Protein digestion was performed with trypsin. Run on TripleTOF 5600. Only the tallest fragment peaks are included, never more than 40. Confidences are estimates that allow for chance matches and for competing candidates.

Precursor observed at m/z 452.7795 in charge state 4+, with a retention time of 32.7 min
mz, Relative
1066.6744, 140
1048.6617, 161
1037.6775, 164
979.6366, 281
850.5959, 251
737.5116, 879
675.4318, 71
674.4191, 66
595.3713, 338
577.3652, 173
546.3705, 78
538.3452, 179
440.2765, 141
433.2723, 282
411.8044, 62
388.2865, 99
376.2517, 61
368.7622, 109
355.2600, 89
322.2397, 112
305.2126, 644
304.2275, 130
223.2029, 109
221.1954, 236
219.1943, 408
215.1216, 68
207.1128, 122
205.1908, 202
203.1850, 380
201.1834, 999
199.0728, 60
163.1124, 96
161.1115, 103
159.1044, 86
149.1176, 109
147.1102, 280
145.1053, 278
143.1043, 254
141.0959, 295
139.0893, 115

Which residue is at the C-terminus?
K = lysine.

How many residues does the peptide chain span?
It has 8 residues.

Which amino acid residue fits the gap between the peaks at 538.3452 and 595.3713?
That is a gap of 57.0261, so it matches glycine (G) (residue mass 57.0215).

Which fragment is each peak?
- 538.3452: y2+ +SK(itraq8)
- 595.3713: y3+ +G
- 737.5116: b1+ +(itraq8)-K(itraq8)
- 850.5959: b2+ +I
- 979.6366: b3+ +E
- 1066.6744: b4+ +S
- 577.3652: y3-H2O+
- 1048.6617: b4-H2O+
- 305.2126: tag ion

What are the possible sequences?
(itraq8)-K(itraq8)IESFGSK(itraq8) (confidence 99%)

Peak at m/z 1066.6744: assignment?
The annotation at m/z 1066.6744 is b4+, which stands for the first 4 residues (KIES), charge 1+.

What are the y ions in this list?
y2 and y3.

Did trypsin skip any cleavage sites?
Yes, 1; the enzyme did not cut after K1.